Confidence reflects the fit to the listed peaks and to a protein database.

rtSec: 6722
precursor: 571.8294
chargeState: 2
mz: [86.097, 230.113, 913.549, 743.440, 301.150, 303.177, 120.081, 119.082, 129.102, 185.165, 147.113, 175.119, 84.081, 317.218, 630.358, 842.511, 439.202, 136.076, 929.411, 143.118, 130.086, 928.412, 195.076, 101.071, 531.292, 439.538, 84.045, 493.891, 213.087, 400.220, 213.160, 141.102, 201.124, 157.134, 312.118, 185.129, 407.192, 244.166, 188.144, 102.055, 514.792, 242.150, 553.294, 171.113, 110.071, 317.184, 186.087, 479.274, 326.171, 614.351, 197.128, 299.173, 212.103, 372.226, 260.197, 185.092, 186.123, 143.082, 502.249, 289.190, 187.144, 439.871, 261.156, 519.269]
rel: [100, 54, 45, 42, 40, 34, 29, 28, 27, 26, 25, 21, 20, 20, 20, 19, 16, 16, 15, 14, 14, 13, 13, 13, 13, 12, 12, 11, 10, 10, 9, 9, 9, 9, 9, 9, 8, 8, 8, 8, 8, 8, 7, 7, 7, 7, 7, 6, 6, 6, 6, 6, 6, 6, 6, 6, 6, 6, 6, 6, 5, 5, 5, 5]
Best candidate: TQAVLVLDQR (0.99)
PTMs: none | Calculated mass: 1141.6455 Da | Intensity explained: 52% | Measured neutral mass: 1141.644 Da
Marked peaks: 175.119 [y_1]; 303.177 [y_2]; 531.292 [y_4]; 630.358 [y_5]; 743.440 [y_6]; 372.226 [y_6++]; 842.511 [y_7]; 913.549 [y_8]; 230.113 [b_2]; 301.150 [b_3]; 400.220 [b_4]; 212.103 [b_2-H2O]; 213.087 [b_2-NH3]; 143.118 [int(AV-CO)]; 171.113 [int(AV)]; 185.165 [int(VL-CO)]; 213.160 [int(VL)]; 299.173 [int(QAV)]; 84.045 [immonium Q-NH3]; 86.097 [immonium L/I]; 101.071 [immonium Q]

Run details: The sample: organism: Synechococcus; treatment: cyanophage infection. Peptides were generated by digestion with trypsin. Fragmentation was carried out by HCD, with Q Exactive as the instrument.